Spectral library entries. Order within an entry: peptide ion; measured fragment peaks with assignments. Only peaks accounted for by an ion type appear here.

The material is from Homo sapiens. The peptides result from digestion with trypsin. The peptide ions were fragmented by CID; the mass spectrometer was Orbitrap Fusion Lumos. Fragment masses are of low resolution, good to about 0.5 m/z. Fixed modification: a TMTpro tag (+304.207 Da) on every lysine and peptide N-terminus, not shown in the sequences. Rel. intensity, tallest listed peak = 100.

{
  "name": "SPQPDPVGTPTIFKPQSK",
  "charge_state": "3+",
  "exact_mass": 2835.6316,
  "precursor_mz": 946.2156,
  "peak_mz": [392.34, 451.38, 617.45, 763.51, 764.57, 827.77, 829.49, 830.45, 906.72, 926.61, 1004.90, 1037.96, 1183.60],
  "rel_int": [27, 21, 25, 89, 35, 48, 85, 35, 59, 35, 100, 81, 23],
  "assignment": ["b1", "y1", "b3", "y4", "y4 isotope", "y9++", "b5", "b5 isotope", "y11++", "b6", "y13++", "b14++", "b9"]
}
Confidence in the match: firm, 99%